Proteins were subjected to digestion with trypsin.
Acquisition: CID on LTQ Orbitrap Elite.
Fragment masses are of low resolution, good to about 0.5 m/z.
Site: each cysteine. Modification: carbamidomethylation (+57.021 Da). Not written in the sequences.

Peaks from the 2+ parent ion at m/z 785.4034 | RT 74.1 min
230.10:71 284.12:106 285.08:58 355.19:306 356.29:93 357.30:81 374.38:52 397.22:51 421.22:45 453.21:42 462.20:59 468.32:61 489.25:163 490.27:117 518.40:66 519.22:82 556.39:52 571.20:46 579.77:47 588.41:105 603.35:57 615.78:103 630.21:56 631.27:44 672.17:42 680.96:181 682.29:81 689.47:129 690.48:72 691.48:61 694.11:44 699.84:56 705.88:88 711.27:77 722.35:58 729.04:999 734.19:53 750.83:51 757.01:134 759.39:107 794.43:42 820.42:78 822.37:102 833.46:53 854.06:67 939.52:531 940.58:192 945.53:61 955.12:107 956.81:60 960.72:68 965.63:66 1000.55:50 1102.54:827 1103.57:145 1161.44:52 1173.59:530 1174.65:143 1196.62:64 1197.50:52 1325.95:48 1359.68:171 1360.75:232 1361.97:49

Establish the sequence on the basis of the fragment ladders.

Precursor m/z 785.4034, charge 2+, neutral mass 1568.792 Da.

The y ladder begins at 19.018 (water plus a proton) and is read from the C-terminus:
y(n) 374.38: +355.36 = residues not identified by this step
y(n) 489.25: +114.87 = D
y(n) 588.41: +99.16 = V
y(n) 689.47: +101.06 = T
y(n) 939.52: +250.05 = tentatively H + L/I, or S + Y, order unknown
y(n) 1102.54: +163.02 = Y
y(n) 1173.59: +71.05 = A
y(n) 1359.68: +186.09 = W
Difference between MH+ and the last y ion: 210.12 = tentatively L/I + P, order unknown

b series, N-terminal residue first, counted from a proton (1.007):
b(n) 397.22: +396.21 = residues not identified by this step
b(n) 468.32: +71.10 = A
b(n) 794.43: +326.11 = maybe Y + Y
b(n) 1196.62: +402.19 = residues not identified by this step
What is left from the last b ion to MH+ less water: 355.17 = residues not identified by this step

The complement of y 939.52 lies 163.14 from b 794.43: Y
The complement of y 689.47 lies 86.91 from b 794.43: S

So far the sequence reads (210.12 Da)WAYYSTVD(355.36 Da), with masses in place of the unread parts.

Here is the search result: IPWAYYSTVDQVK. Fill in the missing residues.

IP accounts for the 210.12 gap (calc. 210.137).
QVK accounts for the 355.36 gap (calc. 355.222).
The peptide's calculated mass is 1568.787 Da.

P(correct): 99%
Identified fragments:
* 374.38 = y3
* 489.25 = y4
* 588.41 = y5
* 689.47 = y6
* 939.52 = y8
* 1102.54 = y9
* 1173.59 = y10
* 1359.68 = y11
* 729.04 = y12^2
* 397.22 = b3
* 468.32 = b4
* 794.43 = b6
* 1196.62 = b10
* 759.39 = y7-NH3
* 603.35 = a5
* 690.48 = y6 iso1
* 940.58 = y8 iso1
* 1103.57 = y9 iso1
* 1174.65 = y10 iso1
* 1197.50 = b10 iso1